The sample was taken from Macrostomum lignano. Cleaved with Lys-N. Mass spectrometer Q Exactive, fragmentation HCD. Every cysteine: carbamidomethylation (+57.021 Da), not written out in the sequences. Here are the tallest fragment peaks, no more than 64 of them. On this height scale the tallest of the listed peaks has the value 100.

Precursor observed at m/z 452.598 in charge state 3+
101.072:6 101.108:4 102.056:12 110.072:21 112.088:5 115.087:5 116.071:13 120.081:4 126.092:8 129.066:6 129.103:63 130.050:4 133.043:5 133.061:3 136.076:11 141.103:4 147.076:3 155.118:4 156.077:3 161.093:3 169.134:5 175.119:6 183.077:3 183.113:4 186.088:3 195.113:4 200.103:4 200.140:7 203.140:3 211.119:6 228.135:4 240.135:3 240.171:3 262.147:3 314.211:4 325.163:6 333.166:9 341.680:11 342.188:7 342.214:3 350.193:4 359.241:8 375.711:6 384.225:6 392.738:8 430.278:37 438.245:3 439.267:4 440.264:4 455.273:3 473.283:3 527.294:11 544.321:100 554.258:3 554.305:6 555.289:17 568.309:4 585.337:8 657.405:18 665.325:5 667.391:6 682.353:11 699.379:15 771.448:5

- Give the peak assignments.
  {"y2 +LA": 203.140, "y3 +R": 359.241, "y4 +A": 430.278, "y5 +N": 544.321, "y6 +I": 657.405, "y7 +N": 771.448, "b2(2+) +KK": 129.103, "b5 +AQE": 585.337, "b6 +N": 699.379, "b6(2+)": 350.193, "y3-NH3": 342.214, "y5-NH3": 527.294, "b2-NH3": 240.171, "b4-NH3": 439.267, "b5-NH3": 568.309, "b6-NH3": 682.353, "b6-NH3(2+)": 341.680, "a1": 101.108, "internal NA": 186.088, "internal AQ": 200.103, "internal KA": 200.140, "internal NI": 228.135, "internal NAR": 342.188, "internal INAR": 455.273, "Q immonium": 101.072, "E immonium": 102.056, "R-NH3 immonium": 112.088}

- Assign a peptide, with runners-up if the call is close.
  KKAQENINARLA 0.99

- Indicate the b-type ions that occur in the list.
  b2, b5 and b6.